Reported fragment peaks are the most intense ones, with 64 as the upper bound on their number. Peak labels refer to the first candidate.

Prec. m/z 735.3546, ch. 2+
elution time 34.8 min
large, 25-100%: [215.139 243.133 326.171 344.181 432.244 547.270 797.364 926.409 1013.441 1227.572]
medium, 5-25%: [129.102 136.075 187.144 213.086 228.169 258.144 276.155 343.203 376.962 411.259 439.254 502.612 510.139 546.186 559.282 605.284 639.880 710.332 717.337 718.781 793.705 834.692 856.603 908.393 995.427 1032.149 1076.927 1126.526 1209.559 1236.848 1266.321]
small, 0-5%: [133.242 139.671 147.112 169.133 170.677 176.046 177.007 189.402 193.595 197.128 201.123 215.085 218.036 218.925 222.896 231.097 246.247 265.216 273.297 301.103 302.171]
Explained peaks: 147.112 [y1 +K], 276.155 [y2 +E], 432.244 [y4 +GV], 547.270 [y5 +D], 710.332 [y6 +Y], 797.364 [y7 +S], 926.409 [y8 +E], 1013.441 [y9 +S], 1126.526 [y10 +L], 1227.572 [y11 +T], 243.133 [b2 +LE], 344.181 [b3 +T], 129.102 [y1-H2O], 258.144 [y2-H2O], 908.393 [y8-H2O], 995.427 [y9-H2O], 1209.559 [y11-H2O], 605.284 [y11-H2O^2], 326.171 [b3-H2O], 439.254 [b4-H2O], 215.139 [a2], 201.123 [internal LS], 213.086 [internal ET-H2O], 231.097 [internal ET], 302.171 [internal TLS], 136.075 [imm(Y)]
Possible peptides:
  LETLSESYDGVEK, 99%
Mods: none | Chemical formula: C63H100N14O26 | Monoisotopic mass: 1468.6933 Da | Error: +0.9 ppm | Bonds covered: 10 of 12 | From protein: Ribonuclease Y (rny, P67277) | Location: 447-459 | Organism: Staphylococcus aureus

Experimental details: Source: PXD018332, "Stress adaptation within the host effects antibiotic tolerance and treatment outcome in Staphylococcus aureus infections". Sampled organism(s): Staphylococcus aureus. Conditions of this sample: extract: insoluble protein fraction, trypsin digest. The protease used was trypsin. The data come from Q Exactive.